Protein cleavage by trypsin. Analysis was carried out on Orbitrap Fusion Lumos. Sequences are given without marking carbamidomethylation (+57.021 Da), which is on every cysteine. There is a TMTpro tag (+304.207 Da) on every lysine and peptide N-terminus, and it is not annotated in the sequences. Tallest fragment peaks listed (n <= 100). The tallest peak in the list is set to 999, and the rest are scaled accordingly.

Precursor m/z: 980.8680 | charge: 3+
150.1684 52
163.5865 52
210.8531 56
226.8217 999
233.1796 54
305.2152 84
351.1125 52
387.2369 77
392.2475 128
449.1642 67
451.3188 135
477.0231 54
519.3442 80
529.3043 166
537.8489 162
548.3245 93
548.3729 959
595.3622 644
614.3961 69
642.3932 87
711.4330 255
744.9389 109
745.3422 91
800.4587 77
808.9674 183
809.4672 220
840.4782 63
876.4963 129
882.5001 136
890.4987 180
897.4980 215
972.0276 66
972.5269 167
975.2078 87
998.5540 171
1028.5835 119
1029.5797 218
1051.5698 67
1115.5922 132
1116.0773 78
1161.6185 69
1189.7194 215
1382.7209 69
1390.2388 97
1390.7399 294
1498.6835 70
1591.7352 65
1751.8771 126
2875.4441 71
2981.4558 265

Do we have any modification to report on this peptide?
None to report.

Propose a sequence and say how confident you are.
SHLKDPTTQYYTGEYPK [99%]

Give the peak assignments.
451.32 -> y1 | 548.37 -> y2 | 711.43 -> y3 | 840.48 -> y4 | 897.50 -> y5 | 998.55 -> y6 | 1161.62 -> y7 | 1751.88 -> y12 | 392.25 -> b1 | 529.30 -> b2 | 642.39 -> b3 | 537.85 -> b4++ | 1189.72 -> b5 | 595.36 -> b5++ | 744.94 -> b8++ | 808.97 -> b9++ | 890.50 -> b10++ | 972.03 -> b11++ | 1115.59 -> b14++ | 800.46 -> b9-NH3++ | 614.40 -> a3 | 975.21 -> prec-NH3+++ | 305.22 -> whole tag | 809.47 -> b9++ iso1